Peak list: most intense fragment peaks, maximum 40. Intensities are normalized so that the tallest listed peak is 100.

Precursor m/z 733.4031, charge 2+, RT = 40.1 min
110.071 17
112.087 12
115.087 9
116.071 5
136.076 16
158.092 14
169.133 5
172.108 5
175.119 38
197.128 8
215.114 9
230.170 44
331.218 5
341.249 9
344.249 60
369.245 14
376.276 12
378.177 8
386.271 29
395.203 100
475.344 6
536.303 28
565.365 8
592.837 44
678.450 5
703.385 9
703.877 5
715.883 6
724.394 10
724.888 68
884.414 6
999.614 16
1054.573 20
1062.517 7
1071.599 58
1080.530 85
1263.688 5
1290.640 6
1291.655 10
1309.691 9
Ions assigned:
m/z 112.09: immonium R-NH3
m/z 136.08: immonium Y
m/z 158.09: y1-NH3
m/z 169.13: int. PV-CO
m/z 175.12: y1
m/z 197.13: int. PV
m/z 215.11: y2-NH3
m/z 230.17: whole tag
m/z 378.18: y3-NH3
m/z 386.27: b1
m/z 395.20: y3
m/z 536.30: b8 2+
m/z 565.37: b3-NH3
m/z 678.45: b4-NH3
m/z 724.39: precursor-H2O 2+
m/z 724.89: precursor-NH3 2+
m/z 884.41: y8
m/z 1054.57: b8-NH3
m/z 1062.52: y10-H2O
m/z 1071.60: b8
m/z 1080.53: y10
Peptide: [TMT6plex]-RPVLSSSDYGR 90%
Theoretical neutral mass: 1464.7888 Da | Backbone bonds with an ion: 4 of 10 | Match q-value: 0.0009 | From protein: Karst, isoform E (kst, A8JNJ6) | Position in protein: 3166-3176 | Organism: Drosophila melanogaster

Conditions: The sample comes from Drosophila melanogaster. Conditions of this sample: material: embryos; time: 18-24 h after egg laying; extract: anti-HA immunoprecipitation; mixed conditions: BRWD3-HA IP and Oregon-R control IP, 3 replicates each. enzyme=trypsin. The peptide ions were fragmented by HCD; the mass spectrometer was Orbitrap Fusion.